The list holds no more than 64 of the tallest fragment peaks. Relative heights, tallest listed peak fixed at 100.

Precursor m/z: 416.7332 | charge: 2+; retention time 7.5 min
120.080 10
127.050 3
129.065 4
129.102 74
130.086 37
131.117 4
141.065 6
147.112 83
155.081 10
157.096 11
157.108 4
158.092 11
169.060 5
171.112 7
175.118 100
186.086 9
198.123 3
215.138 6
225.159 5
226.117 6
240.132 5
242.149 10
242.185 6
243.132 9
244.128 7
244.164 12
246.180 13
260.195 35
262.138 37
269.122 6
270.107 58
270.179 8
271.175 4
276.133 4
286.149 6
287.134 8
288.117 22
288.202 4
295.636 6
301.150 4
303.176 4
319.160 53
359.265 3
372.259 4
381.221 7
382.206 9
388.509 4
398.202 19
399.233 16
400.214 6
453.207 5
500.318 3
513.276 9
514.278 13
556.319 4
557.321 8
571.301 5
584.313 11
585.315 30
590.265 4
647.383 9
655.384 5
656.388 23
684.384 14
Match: ANFQKPK
Conf.: confident
Competing matches: none in contention
Theoretical neutral mass: 831.4603 Da | Matched intensity: 31% | Protein's organism: Mus musculus | Peptide ends: one end was not made by the enzyme | Residues the ladder does not order: none
Explained peaks:
120.080 10 immonium F
127.050 3 ?
129.065 4 ?
129.102 74 y1-H2O
130.086 37 y1-NH3
131.117 4 ?
141.065 6 ?
147.112 83 y1
155.081 10 ?
157.096 11 ?
157.108 4 ?
158.092 11 a2
169.060 5 b2-NH3
171.112 7 ?
175.118 100 ?
186.086 9 b2
198.123 3 ?
215.138 6 ?
225.159 5 ?
226.117 6 ?
240.132 5 ?
242.149 10 y4-NH3++
242.185 6 ?
243.132 9 ?
244.128 7 ?
244.164 12 y2
246.180 13 ?
260.195 35 ?
262.138 37 ?
269.122 6 ?
270.107 58 ?
270.179 8 ?
271.175 4 ?
276.133 4 ?
286.149 6 b5-H2O++
287.134 8 ?
288.117 22 ?
288.202 4 ?
295.636 6 ?
301.150 4 ?
303.176 4 ?
319.160 53 ?
359.265 3 ?
372.259 4 y3
381.221 7 y6++
382.206 9 ?
388.509 4 ?
398.202 19 ?
399.233 16 ?
400.214 6 ?
453.207 5 ?
500.318 3 y4
513.276 9 ?
514.278 13 ?
556.319 4 ?
557.321 8 ?
571.301 5 b5-H2O
584.313 11 ?
585.315 30 ?
590.265 4 ?
647.383 9 y5
655.384 5 ?
656.388 23 ?
684.384 14 ?

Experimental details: The sample was prepared from Mus musculus. The study examines how pancreatic cancer-induced cachexia changes the active kinome of skeletal muscle. Mice received orthotopic pancreatic cancer cells or a sham surgery. Quadriceps muscle was collected when tumour-bearing mice showed cachexia and was profiled by kinase inhibitor bead enrichment and LC-MS/MS. Sample conditions: strain: C57BL/6J; material: quadriceps muscle; extract: multiplexed kinase inhibitor bead enrichment. The digest was prepared with trypsin. MS instrument: Q Exactive HF | fragmentation: HCD.